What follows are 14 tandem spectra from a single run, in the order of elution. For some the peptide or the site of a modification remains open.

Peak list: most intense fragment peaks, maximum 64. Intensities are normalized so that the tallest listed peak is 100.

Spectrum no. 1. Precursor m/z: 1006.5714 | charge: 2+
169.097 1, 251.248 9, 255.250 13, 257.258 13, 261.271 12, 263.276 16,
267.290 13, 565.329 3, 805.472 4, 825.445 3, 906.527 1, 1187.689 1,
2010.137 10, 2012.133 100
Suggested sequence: [+304.2071]-PYPYPALTPEQK[+304.2071]
Assignment confidence: 0.90
PTMs: a TMTpro tag on the N-terminus and a TMTpro tag on K12; Molecular formula: C83[13C]14H148N16[15N]4O25; Cleavages seen: 4 of 11; Stretches of unproven order: P1-Y2, P3-Y4, P5-L7, P9-K12
Interpreted peaks:
mz,ion
565.329,b2
805.472,y4
825.445,b4
906.527,y5
1187.689,y8
2012.133,p

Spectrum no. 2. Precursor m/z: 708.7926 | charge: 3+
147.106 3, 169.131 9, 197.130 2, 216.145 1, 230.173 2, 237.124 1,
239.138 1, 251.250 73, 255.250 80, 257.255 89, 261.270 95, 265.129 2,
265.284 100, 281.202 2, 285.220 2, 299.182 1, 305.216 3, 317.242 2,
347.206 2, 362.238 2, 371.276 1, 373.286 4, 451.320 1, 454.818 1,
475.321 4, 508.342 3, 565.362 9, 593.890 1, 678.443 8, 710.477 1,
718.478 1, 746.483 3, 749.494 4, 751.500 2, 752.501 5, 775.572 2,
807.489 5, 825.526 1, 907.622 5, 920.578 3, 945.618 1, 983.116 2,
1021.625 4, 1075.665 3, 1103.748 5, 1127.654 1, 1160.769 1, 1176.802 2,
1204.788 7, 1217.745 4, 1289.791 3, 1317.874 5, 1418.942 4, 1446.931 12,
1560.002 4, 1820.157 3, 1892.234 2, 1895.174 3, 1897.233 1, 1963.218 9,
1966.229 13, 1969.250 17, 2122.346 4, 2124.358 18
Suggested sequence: [+304.2071]-GIK[+304.2071]PVTLELGGK[+304.2071]
Assignment confidence: 0.90
PTMs: a TMTpro tag on the N-terminus, a TMTpro tag on K3 and a TMTpro tag on K12; Molecular formula: C79[13C]21H173N17[15N]6O25; Cleavages seen: 10 of 11; Stretches of unproven order: P4-V5
Interpreted peaks:
mz,ion
305.216,whole tag
362.238,b1
451.320,y1
475.321,b2
508.342,y2
565.362,y3
593.890,b6-H2O^2
678.443,y4
807.489,y5
825.526,y10^2
907.622,b3
920.578,y6
1021.625,y7
1103.748,b5
1176.802,a6
1204.788,b6
1217.745,y9
1317.874,b7
1446.931,b8
1560.002,b9
2124.358,p

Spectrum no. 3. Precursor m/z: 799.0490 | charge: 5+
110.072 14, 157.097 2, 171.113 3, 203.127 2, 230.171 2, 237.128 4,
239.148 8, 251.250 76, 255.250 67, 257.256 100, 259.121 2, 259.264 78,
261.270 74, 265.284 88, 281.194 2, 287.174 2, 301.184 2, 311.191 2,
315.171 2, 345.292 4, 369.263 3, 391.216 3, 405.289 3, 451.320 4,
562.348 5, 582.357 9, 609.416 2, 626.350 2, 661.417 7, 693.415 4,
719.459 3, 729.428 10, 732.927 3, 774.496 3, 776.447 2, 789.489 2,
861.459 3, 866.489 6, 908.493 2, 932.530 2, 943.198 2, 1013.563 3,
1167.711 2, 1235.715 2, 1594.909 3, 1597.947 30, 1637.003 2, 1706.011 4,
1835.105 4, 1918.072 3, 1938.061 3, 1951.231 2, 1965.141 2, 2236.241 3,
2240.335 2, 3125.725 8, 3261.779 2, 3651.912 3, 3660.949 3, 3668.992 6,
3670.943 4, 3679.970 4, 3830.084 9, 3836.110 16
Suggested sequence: [+304.2071]-VGTVIGSNK[+304.2071]LEQMPSK[+304.2071]EDAVEHFMK[+304.2071]
Assignment confidence: 0.90
PTMs: a TMTpro tag on the N-terminus, a TMTpro tag on K9, a TMTpro tag on K16 and a TMTpro tag on K25; Molecular formula: C152[13C]28H296N36[15N]8O51S2; Cleavages seen: 10 of 24; Stretches of unproven order: V1-T3, G6-L10, E11-Q12, P14-E21
Interpreted peaks:
mz,ion
110.072,Imm-H
451.320,y1
562.348,b3
582.357,y2
661.417,b4
729.428,y3
774.496,b5
789.489,b10^2
866.489,y4
1013.563,y12^2
1835.105,b12
3125.725,b21

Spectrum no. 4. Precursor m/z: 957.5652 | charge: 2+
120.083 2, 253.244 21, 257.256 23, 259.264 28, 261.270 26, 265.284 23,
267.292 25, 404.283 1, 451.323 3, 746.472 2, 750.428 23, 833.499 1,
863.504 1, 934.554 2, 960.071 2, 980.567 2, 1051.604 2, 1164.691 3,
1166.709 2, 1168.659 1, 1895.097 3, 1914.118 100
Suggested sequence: [+304.2071]-VTAGISFAIPSDK[+304.2071]
Assignment confidence: 0.90
PTMs: a TMTpro tag on the N-terminus and a TMTpro tag on K13; Molecular formula: C75[13C]14H146N16[15N]4O25; Cleavages seen: 7 of 12; Stretches of unproven order: T2-I5, P10-D12
Interpreted peaks:
mz,ion
120.083,Imm-F
404.283,b1
451.323,y1
746.472,b5
750.428,y4
833.499,b6
863.504,y5
934.554,y6
980.567,b7
1051.604,b8
1164.691,b9
1168.659,y8
1914.118,p

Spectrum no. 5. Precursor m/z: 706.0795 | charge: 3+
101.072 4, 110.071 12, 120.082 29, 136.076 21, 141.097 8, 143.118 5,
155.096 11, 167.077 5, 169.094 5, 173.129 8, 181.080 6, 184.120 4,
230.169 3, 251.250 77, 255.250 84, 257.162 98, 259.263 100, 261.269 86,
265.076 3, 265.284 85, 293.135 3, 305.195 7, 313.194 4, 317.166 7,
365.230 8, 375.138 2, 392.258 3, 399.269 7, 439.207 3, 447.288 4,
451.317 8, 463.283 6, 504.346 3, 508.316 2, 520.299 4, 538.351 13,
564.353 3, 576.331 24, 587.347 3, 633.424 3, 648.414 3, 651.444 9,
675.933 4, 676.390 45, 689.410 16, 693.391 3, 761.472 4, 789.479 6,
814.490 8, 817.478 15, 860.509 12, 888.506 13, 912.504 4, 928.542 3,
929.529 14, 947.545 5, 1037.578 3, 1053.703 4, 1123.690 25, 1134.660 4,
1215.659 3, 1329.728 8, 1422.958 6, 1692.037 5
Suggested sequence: [+304.2071]-SAVNIASIQNYLSK[+304.2071]
Assignment confidence: 0.99
PTMs: a TMTpro tag on the N-terminus and a TMTpro tag on K14; Molecular formula: C82[13C]14H160N20[15N]4O28; Cleavages seen: 10 of 13; Stretches of unproven order: S1-A2, V3-N4, I8-Q9
Interpreted peaks:
mz,ion
101.072,Imm-Q
136.076,Imm-Y
451.317,y1
463.283,b2
520.299,y6-NH3^2
538.351,y2
576.331,y7-H2O^2
633.424,y3-H2O
651.444,y3
676.390,b4
789.479,b5
814.490,y4
860.509,b6
928.542,y5
929.529,b7-H2O
947.545,b7

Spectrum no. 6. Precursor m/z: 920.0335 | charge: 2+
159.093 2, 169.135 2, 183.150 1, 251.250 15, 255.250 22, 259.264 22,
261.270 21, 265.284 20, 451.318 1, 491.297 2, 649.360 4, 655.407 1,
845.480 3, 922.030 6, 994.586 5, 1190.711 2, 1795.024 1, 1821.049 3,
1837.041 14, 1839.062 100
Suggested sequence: [+304.2071]-WGTPVPLEGFK[+304.2071]
Assignment confidence: 0.90
PTMs: a TMTpro tag on the N-terminus and a TMTpro tag on K11; Molecular formula: C76[13C]14H137N15[15N]4O21; Cleavages seen: 5 of 10; Stretches of unproven order: G2-T3, P4-V5, P6-E8, G9-F10
Interpreted peaks:
mz,ion
159.093,Imm-W
451.318,y1
491.297,b1
649.360,b3
655.407,y3
845.480,b5
994.586,y6
1190.711,y8
1839.062,p

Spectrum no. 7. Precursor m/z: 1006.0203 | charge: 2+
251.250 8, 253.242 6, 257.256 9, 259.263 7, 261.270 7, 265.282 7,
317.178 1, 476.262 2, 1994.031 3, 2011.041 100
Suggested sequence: [+304.2071]-NLTQC[+57.0215]SWLLDGFPR
Assignment confidence: 0.60
Interpreted peaks:
mz,ion
476.262,y4
2011.041,p

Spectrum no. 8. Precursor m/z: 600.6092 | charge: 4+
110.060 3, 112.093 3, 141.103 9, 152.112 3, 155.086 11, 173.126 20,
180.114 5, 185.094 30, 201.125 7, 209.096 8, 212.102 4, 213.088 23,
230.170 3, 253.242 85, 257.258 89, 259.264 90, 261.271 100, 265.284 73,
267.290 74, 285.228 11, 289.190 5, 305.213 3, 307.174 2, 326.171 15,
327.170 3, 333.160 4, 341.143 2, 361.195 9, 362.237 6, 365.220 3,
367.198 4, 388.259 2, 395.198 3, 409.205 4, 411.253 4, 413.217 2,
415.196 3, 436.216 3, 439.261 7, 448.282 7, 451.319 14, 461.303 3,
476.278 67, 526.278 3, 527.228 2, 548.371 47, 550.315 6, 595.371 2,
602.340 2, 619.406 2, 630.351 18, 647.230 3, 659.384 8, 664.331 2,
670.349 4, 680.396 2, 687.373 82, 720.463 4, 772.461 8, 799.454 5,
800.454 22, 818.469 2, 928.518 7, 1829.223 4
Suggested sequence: [+304.2071]-GNPGGIQPDLLISLTAPK[+304.2071]
Assignment confidence: 0.99
PTMs: a TMTpro tag on the N-terminus and a TMTpro tag on K18; Molecular formula: C96[13C]14H185N23[15N]4O31; Cleavages seen: 10 of 17; Stretches of unproven order: P3-G4, P8-L14
Interpreted peaks:
mz,ion
212.102,internal PGG
305.213,whole tag
326.171,internal PDL
341.143,internal QPD
362.237,b1
448.282,a2
451.319,y1
476.278,b2
548.371,y2
619.406,y3
630.351,b4
670.349,b5-NH3
687.373,b5
720.463,y4
772.461,a6
800.454,b6
928.518,b7

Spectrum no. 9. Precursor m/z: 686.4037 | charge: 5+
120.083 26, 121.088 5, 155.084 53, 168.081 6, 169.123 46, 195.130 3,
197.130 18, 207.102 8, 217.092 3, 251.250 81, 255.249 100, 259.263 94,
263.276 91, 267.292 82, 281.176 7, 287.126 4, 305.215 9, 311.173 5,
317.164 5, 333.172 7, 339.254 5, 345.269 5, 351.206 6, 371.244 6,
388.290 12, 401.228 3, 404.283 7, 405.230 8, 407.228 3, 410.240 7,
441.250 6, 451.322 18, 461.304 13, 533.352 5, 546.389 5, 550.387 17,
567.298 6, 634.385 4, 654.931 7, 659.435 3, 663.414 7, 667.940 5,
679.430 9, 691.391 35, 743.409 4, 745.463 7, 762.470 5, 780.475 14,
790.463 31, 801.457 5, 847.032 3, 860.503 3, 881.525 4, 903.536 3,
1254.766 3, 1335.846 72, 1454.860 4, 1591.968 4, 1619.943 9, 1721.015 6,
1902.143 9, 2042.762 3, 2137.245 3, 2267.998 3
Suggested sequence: [+304.2071]-VETGVLK[+304.2071]PGMVVTFAPVNVTTEVK[+304.2071]
Assignment confidence: 0.99
PTMs: a TMTpro tag on the N-terminus, a TMTpro tag on K7 and a TMTpro tag on K24; Molecular formula: C138[13C]21H266N30[15N]6O43S; Cleavages seen: 11 of 23; Stretches of unproven order: E2-G4, P8-G9, M10-V19
Interpreted peaks:
mz,ion
120.083,Imm-F
121.088,Imm-F 13C
305.215,whole tag
311.173,internal PVN
404.283,b1
410.240,internal PVNV
451.322,y1
533.352,y2-NH3
550.387,y2
679.430,y3
691.391,b4
745.463,b9^2
762.470,y4-H2O
780.475,y4
790.463,b5
881.525,y5
903.536,b6
1335.846,b7
1902.143,b13-H2O

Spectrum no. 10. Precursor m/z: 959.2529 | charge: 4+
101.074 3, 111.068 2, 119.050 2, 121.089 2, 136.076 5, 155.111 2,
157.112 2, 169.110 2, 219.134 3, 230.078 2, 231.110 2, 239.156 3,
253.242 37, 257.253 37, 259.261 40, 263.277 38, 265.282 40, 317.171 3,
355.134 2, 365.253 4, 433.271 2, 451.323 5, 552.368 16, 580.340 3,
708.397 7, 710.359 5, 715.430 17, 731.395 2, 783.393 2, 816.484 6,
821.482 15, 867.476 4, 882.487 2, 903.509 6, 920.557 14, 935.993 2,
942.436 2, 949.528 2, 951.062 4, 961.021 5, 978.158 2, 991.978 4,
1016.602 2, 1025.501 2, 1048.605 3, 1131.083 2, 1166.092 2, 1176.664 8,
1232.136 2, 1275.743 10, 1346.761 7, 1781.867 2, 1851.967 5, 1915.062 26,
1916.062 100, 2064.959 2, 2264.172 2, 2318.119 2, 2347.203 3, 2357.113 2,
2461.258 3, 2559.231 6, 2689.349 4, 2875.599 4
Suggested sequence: [+304.2071]-FQQLVQQVALGTMSHC[+57.0215]QSLNDQLSTYTK[+304.2071]
Assignment confidence: 0.99
PTMs: a TMTpro tag on the N-terminus, carbamidomethylation on C16 and a TMTpro tag on K28; Molecular formula: C154[13C]14H271N41[15N]4O52S2; Cleavages seen: 17 of 27; Stretches of unproven order: F1-Q2, L10-G11, T12-Q17, S18-L19, N20-Q22
Interpreted peaks:
mz,ion
136.076,Imm-Y
451.323,y1
552.368,y2
580.340,b2
708.397,b3
715.430,y3
816.484,y4
821.482,b4
903.509,y5
920.557,b5
1016.602,y6
1048.605,b6
1131.083,b17^2
1166.092,b18-NH3^2
1176.664,b7
1275.743,b8
1346.761,b9
2318.119,y17
2357.113,y18-H2O
2461.258,b19
2559.231,y20

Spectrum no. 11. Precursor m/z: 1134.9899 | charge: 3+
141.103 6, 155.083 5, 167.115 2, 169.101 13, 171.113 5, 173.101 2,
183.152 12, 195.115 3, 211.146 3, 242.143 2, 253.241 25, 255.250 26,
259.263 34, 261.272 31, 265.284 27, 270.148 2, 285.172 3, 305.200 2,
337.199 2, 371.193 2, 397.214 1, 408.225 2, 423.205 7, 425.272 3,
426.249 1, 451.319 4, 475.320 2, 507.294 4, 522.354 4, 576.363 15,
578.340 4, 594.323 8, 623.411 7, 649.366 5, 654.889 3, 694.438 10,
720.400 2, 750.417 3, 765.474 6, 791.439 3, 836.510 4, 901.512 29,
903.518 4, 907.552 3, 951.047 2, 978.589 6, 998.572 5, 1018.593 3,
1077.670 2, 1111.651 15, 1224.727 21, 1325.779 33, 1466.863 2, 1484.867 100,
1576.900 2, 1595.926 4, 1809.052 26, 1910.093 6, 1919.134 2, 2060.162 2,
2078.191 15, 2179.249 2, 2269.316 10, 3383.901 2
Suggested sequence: [+304.2071]-AVTPPMPLLTPATPGGLPPAAAVAAAAATAK[+304.2071]
Assignment confidence: 0.99
PTMs: a TMTpro tag on the N-terminus and a TMTpro tag on K31; Molecular formula: C143[13C]14H262N34[15N]4O42S; Cleavages seen: 19 of 30; Stretches of unproven order: A1-V2, P4-M6, P11-A12, P14-L17, P18-A22
Interpreted peaks:
mz,ion
155.083,internal PG
171.113,internal GL
371.193,internal TPAT
408.225,internal PPAAA
423.205,internal PPMP
425.272,internal PLLT
451.319,y1
475.320,b2
507.294,internal PPAAAV
522.354,y2
576.363,b3
623.411,y3
694.438,y4
765.474,y5
836.510,y6
901.512,b6
907.552,y7
978.589,y8
998.572,b7
1077.670,y9
1111.651,b8
1224.727,b9
1325.779,b10
1466.863,y14-H2O
1484.867,y14
1576.900,b13-H2O
1809.052,y18
1910.093,y19
1919.134,b17
2060.162,y21-H2O
2078.191,y21
2179.249,y22

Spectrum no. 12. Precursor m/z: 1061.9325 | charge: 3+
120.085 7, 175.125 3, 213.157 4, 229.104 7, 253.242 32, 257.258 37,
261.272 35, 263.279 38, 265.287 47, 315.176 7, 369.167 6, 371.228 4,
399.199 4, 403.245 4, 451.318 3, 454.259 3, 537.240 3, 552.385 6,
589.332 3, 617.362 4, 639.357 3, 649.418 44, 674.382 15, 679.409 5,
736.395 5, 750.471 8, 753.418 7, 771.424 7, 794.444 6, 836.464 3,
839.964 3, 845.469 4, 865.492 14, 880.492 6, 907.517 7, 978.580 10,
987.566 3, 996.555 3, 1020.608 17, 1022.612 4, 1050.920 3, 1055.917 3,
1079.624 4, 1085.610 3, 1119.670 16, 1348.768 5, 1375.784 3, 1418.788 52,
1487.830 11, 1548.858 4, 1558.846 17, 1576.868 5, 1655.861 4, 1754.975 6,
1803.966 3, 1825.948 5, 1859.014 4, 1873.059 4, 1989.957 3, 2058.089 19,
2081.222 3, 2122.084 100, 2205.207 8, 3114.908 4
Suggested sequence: [+304.2071]-FGGIDILVNNASAISLTNTLDTPTK[+304.2071]
Assignment confidence: 0.99
PTMs: a TMTpro tag on the N-terminus and a TMTpro tag on K25; Molecular formula: C129[13C]14H237N31[15N]4O45; Cleavages seen: 13 of 24; Stretches of unproven order: F1-I4, N9-A11, S12-A13, I14-N18, P23-T24
Interpreted peaks:
mz,ion
399.199,internal VNNA
451.318,y1
649.418,y3
679.409,b4
750.471,y4
794.444,b5
865.492,y5
907.517,b6
978.580,y6
1020.608,b7
1055.917,p-H2O^3
1079.624,y7
1119.670,b8
1418.788,b11
1487.830,b12-H2O
1548.858,a13
1558.846,b13-H2O
1576.868,b13

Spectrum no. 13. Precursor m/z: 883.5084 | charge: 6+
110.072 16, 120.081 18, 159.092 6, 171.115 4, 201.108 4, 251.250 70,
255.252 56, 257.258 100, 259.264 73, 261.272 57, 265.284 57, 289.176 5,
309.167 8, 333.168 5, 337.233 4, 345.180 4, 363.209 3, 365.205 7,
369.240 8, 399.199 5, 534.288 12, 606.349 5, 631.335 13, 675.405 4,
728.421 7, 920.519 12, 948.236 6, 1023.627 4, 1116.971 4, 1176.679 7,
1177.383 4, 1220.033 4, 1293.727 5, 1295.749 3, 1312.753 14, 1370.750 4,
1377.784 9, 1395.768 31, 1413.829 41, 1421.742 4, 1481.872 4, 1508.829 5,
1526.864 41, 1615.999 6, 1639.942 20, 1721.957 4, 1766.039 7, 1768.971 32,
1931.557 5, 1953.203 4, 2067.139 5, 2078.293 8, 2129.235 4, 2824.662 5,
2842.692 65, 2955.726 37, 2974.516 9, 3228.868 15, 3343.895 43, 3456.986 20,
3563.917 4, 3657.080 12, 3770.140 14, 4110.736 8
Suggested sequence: [+304.2071]-K[+304.2071]DGSASGTTLLEALDC[+57.0215]ILPPTRPTDK[+304.2071]PLRLPLQDVYK[+304.2071]
Assignment confidence: 0.90
PTMs: a TMTpro tag on the N-terminus, a TMTpro tag on K1, carbamidomethylation on C16, a TMTpro tag on K26 and a TMTpro tag on K37; Molecular formula: C212[13C]28H400N52[15N]8O69S; Cleavages seen: 12 of 36; Stretches of unproven order: K1-G7, T9-L10, P19-D25, K26-K37
Interpreted peaks:
mz,ion
606.349,b7^2
920.519,b13^2
948.236,y19^3
1023.627,y21^3
1176.679,y25^3
1312.753,b8
1395.768,b9-H2O
1508.829,b10-H2O
1526.864,b10
1639.942,b11
1768.971,b12
2078.293,y12
2824.662,y19-H2O
2842.692,y19
2955.726,y20
3228.868,y22
3343.895,y23
3456.986,y24
3657.080,y26
3770.140,y27

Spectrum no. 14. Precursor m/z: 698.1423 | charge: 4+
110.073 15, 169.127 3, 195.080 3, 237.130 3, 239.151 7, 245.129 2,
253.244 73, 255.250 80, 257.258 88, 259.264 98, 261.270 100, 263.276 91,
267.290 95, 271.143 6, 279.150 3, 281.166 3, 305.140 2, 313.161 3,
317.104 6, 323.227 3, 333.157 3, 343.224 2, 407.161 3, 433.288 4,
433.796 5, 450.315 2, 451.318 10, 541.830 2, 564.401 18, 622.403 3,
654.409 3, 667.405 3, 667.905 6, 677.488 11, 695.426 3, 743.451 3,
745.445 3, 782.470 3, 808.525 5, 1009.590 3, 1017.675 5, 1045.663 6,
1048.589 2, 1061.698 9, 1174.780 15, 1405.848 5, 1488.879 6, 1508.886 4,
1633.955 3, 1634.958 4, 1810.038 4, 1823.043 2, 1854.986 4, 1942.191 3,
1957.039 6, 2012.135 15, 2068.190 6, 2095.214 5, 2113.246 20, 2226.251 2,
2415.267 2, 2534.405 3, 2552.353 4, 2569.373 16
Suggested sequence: [+304.2071]-AGK[+304.2071]PVIC[+57.0215]ATQMLESMIK[+304.2071]
Assignment confidence: 0.90
PTMs: a TMTpro tag on the N-terminus, a TMTpro tag on K3, carbamidomethylation on C7 and a TMTpro tag on K17; Molecular formula: C104[13C]21H216N24[15N]6O33S3; Cleavages seen: 9 of 16; Stretches of unproven order: A1-K3, P4-V5, T9-Q10, M11-E13, S14-M15
Interpreted peaks:
mz,ion
433.288,b3^2
451.318,y1
564.401,y2
667.905,b7^2
745.445,b9-NH3^2
782.470,y4
1061.698,b5
1174.780,b6
1405.848,b8
1488.879,b9-H2O
1634.958,b10

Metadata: Source organism: Cricetulus griseus. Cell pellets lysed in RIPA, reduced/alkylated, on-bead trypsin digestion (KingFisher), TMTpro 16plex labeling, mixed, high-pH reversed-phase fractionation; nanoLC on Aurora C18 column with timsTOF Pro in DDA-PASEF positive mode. The sample: run type: fraction series; strain: CHO-K1 GS; material: cells; extract: tryptic peptides, high pH reversed-phase fraction; fraction: fraction 4. Protease: trypsin. For these measurements the instrument was timsTOF Pro.